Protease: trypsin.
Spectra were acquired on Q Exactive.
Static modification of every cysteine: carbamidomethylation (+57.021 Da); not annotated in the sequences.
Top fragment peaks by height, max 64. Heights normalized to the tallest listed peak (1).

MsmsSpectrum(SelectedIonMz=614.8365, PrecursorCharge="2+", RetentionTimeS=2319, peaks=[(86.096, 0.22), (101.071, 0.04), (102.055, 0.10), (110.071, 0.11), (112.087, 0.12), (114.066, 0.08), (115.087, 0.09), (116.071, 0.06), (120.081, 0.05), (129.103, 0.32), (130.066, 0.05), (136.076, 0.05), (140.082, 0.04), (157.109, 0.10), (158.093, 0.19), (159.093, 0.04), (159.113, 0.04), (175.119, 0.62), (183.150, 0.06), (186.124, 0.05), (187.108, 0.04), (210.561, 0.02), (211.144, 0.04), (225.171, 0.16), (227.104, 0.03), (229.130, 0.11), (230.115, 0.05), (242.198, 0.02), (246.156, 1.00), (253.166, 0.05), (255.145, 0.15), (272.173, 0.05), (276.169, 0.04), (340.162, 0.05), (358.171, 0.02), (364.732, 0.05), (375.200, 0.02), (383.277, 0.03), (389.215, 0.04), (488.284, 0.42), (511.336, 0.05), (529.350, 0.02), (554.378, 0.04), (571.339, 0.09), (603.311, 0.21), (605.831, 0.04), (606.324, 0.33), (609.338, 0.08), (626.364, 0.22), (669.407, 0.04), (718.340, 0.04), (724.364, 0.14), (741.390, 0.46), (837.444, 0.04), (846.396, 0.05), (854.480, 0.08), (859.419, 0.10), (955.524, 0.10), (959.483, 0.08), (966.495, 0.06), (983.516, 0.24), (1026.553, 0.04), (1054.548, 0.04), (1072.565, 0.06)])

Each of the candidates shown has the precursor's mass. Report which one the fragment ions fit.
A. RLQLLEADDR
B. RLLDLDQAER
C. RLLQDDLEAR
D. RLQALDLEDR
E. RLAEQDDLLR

Select C (RLLQDDLEAR). Matched ions (b and y): 6 for A, 8 for B, 16 for C, 4 for D and 4 for E.

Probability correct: 0.99
Peak labels: 175.119 -> y1 | 246.156 -> y2 | 375.200 -> y3 | 488.284 -> y4 | 603.311 -> y5 | 718.340 -> y6 | 846.396 -> y7 | 959.483 -> y8 | 1072.565 -> y9 | 383.277 -> b3 | 511.336 -> b4 | 626.364 -> b5 | 741.390 -> b6 | 854.480 -> b7 | 983.516 -> b8 | 1054.548 -> b9 | 157.109 -> y1-18 | 158.093 -> y1-17 | 229.130 -> y2-17 | 358.171 -> y3-17 | 253.166 -> b2-17 | 609.338 -> b5-17 | 724.364 -> b6-17 | 837.444 -> b7-17 | 966.495 -> b8-17 | 242.198 -> a2 | 955.524 -> a8 | 1026.553 -> a9 | 605.831 -> parent-18(2+) | 606.324 -> parent-17(2+) | 86.096 -> imm. L/I | 101.071 -> imm. Q | 102.055 -> imm. E | 112.087 -> imm. R-17